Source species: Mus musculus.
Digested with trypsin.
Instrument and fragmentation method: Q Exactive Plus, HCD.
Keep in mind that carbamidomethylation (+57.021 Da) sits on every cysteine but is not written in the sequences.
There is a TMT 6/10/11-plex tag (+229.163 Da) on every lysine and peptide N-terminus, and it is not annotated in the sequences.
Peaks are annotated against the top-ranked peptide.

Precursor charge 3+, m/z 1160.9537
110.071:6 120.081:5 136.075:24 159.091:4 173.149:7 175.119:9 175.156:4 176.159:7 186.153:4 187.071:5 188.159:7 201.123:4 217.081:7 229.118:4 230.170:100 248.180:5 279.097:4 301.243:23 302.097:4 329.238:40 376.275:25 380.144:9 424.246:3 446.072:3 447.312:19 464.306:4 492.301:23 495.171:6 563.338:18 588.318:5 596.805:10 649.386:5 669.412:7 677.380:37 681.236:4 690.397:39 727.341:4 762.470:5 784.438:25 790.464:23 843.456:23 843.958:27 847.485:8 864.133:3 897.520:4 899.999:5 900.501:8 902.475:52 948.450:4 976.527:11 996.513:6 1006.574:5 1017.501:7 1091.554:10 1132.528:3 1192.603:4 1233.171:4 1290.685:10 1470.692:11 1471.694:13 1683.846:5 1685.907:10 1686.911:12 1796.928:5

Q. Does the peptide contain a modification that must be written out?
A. No, none to report.

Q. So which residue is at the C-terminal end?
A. Lysine (K).

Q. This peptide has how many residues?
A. Residue count: 26.

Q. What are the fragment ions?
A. 376.275 = y1 | 447.312 = y2 | 690.397 = y5 | 902.475 = y7 | 1017.501 = y8 | 1132.528 = y9 | 1685.907 = y12 | 843.456 = y12 2+ | 899.999 = y13 2+ | 329.238 = b1 | 492.301 = b2 | 563.338 = b3 | 677.380 = b4 | 790.464 = b5 | 847.485 = b6 | 976.527 = b7 | 1091.554 = b8 | 1192.603 = b9 | 1470.692 = b11 | 301.243 = a1 | 464.306 = a2 | 649.386 = a4 | 762.470 = a5 | 187.071 = internal GE | 201.123 = internal DI-CO | 217.081 = internal DT | 229.118 = internal DI | 279.097 = internal YD | 302.097 = internal GED | 380.144 = internal DTY | 495.171 = internal DTYD | 588.318 = internal KDD | 669.412 = internal PVKD | 784.438 = internal PVKDD | 136.075 = immonium Y | 230.170 = cleaved tag | 843.958 = y12 2+ 13C | 900.501 = y13 2+ 13C | 1471.694 = b11 13C | 1686.911 = y12 13C

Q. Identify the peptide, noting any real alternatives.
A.
* VYANIGEDTYDIVIPVKDDPDGGEAK 90%

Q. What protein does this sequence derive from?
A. Transcriptional regulator Kaiso (Zbtb33, Q8BN78), residues 431 to 456.